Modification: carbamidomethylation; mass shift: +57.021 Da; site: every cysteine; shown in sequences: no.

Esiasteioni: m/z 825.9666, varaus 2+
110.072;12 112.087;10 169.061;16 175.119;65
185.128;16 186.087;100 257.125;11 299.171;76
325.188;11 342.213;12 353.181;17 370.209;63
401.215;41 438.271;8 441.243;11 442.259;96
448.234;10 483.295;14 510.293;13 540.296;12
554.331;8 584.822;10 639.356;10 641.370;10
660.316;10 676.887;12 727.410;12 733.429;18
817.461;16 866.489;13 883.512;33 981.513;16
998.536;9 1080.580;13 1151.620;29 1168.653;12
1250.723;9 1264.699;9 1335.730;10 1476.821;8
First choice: GQLAIAVDNIVRPER
Probability correct: 99%
Intensity explained: 88%; Cleavages seen: 9 of 14; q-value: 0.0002; Precursor neutral mass: 1649.919 Da; Order not fixed by the main ion series: G1-Q2, N9-R12, P13-E14
Fragment matches:
110.072;12[?] 112.087;10[imm R-NH3] 169.061;16[b2-NH3] 175.119;65[y1]
185.128;16[internal-LA] 186.087;100[b2] 257.125;11[?] 299.171;76[b3]
325.188;11[?] 342.213;12[a4] 353.181;17[b4-NH3] 370.209;63[b4]
401.215;41[y3] 438.271;8[?] 441.243;11[?] 442.259;96[y7^2]
448.234;10[?] 483.295;14[b5] 510.293;13[?] 540.296;12[?]
554.331;8[b6] 584.822;10[y10^2] 639.356;10[y5-NH3] 641.370;10[y11^2]
660.316;10[?] 676.887;12[y12^2] 727.410;12[?] 733.429;18[y13^2]
817.461;16[parent-NH3^2] 866.489;13[y7-NH3] 883.512;33[y7] 981.513;16[y8-NH3]
998.536;9[y8] 1080.580;13[y9-NH3] 1151.620;29[y10-NH3] 1168.653;12[y10]
1250.723;9[b12] 1264.699;9[y11-NH3] 1335.730;10[y12-NH3] 1476.821;8[b14]

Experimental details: Protease used: trypsin. Measured on Q Exactive HF (HCD).